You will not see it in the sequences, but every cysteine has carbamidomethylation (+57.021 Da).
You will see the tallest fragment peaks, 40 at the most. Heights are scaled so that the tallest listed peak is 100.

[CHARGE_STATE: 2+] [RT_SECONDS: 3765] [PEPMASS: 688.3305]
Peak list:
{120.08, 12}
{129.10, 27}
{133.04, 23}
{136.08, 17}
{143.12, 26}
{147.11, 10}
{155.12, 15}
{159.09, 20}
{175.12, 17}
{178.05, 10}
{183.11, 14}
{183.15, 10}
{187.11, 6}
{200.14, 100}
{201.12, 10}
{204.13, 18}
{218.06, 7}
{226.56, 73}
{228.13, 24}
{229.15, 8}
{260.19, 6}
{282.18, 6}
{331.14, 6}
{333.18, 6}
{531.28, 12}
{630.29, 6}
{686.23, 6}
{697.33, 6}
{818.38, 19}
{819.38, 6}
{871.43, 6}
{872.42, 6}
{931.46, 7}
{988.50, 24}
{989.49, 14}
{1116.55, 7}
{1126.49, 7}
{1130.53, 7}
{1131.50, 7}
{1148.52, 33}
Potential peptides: {"NICGLENELEGK": "very high"}
Modifications: only the fixed ones; Molecular formula: C56H94N16O22S; Precursor mass error: +1.1 ppm; Matched intensity: 48%; Backbone bonds with an ion: 6 of 11; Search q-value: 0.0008; Observed mass: 1374.646 Da; Order taken from the database: N1-I2, G4-L5, E6-L9
Interpreted peaks: y1 = 147.11, y2 = 204.13, y3 = 333.18, y7 = 818.38, y9 = 988.50, y10 = 1148.52, b2 = 228.13, y1-H2O = 129.10, y2-NH3 = 187.11, y10-NH3 = 1131.50, a2 = 200.14, internal CG = 218.06, internal ICG = 331.14, Imm-C(cam) = 133.04

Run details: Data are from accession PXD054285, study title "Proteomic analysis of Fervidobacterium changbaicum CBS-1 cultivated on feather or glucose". Sample organism: Fervidobacterium changbaicum. Conditions of this sample: strain: CBS-1; genome: CP026721. For digestion, trypsin was used. These spectra were measured on Orbitrap Exploris 480.